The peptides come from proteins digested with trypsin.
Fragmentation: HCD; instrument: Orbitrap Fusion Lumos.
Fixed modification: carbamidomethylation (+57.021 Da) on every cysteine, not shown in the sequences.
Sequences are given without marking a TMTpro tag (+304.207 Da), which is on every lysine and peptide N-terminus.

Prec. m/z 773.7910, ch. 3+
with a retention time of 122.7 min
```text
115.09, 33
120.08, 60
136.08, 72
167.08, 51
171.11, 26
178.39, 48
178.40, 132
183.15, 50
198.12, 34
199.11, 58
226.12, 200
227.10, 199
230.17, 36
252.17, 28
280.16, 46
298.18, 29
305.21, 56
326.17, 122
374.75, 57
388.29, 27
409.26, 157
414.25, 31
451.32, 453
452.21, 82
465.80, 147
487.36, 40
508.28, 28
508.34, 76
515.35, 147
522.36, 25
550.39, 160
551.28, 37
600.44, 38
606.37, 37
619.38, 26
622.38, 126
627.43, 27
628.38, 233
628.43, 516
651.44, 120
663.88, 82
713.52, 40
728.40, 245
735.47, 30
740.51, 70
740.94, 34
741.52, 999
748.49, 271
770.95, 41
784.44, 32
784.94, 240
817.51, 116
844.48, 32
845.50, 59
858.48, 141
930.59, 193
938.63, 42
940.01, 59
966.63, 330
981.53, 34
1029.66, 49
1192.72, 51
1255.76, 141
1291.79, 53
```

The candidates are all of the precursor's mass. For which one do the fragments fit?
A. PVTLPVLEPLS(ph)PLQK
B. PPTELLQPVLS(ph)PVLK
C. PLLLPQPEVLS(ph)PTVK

C = PLLLPQPEVLS(ph)PTVK.

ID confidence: very high, 99%
Interpreted peaks: 171.11 = PT-CO internal, 198.12 = PQ-CO internal, 199.11 = PT internal, 226.12 = PQ internal, 227.10 = PE internal, 280.16 = PTV-H2O internal, 298.18 = PTV internal, 305.21 = tag ion, 326.17 = PEV internal, 374.75 = y4 2+, 409.26 = y5-H3PO4 2+, 451.32 = y1, 452.21 = PQPE internal, 465.80 = y6-H3PO4 2+, 487.36 = a2, 515.35 = b2, 550.39 = y2, 551.28 = PQPEV internal, 600.44 = a3, 628.38 = y9-H3PO4 2+, 628.43 = b3, 651.44 = y3, 713.52 = a4, 740.94 = y11-H3PO4 2+, 741.52 = b4, 748.49 = y4, 817.51 = y5-H3PO4, 930.59 = y6-H3PO4, 938.63 = a6, 966.63 = b6, 1029.66 = y7-H3PO4, 1192.72 = b8, 1255.76 = y9-H3PO4, 1291.79 = b9